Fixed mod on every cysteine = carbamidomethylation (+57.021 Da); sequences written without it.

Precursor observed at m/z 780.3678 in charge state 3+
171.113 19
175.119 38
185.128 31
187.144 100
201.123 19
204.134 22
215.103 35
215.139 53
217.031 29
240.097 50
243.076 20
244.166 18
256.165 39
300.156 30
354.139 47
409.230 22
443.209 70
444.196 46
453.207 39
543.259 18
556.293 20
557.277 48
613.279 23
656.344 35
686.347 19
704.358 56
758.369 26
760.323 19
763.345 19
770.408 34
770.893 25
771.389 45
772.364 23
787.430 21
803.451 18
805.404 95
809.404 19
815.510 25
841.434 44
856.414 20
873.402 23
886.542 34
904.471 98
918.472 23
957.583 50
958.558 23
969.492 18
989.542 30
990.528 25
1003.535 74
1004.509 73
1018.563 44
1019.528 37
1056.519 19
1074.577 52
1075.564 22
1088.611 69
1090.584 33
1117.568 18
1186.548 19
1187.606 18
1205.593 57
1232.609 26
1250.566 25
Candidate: TIIDMSSANGVDYVIM(+15.99)GM(+15.99)PHR, probability 0.90
Chemical formula: C98H159N27O33S3
Monoisotopic mass: 2338.0756 Da
Explained intensity: 15%
Backbone bonds with an ion: 7 of 20
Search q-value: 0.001
Source protein: 2-oxoglutarate dehydrogenase complex component E1 (Ogdh, Q60597)
Position in protein: 292-312
Measured neutral mass: 2338.082 Da
Residues whose order the peaks leave open: T1-I2, I3-V11, D12-V14, G17-M18, P19-H20
Annotation:
mz,ion
187.144,a2
215.139,b2
175.119,y1
1250.566,y10
613.279,y5
873.402,y7
409.230,y3
760.323,y6
809.404,y7-CH4SO
1186.548,b12-H2O
Probable co-eluting peptide: LGEWAVVTGGTDGIGK [z=2] - b2 171.113, y2 204.134, b3 300.156, b6 656.344, y8 704.358, y9 805.404, y10 904.471, y11 1003.535, y12 1074.577

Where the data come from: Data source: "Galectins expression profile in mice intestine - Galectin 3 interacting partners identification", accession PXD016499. This one is from Mus musculus. Sample details: strain: C57BL/6; material: jejunum enterocytes. Protein digestion was performed with trypsin. The spectra were recorded with HCD fragmentation.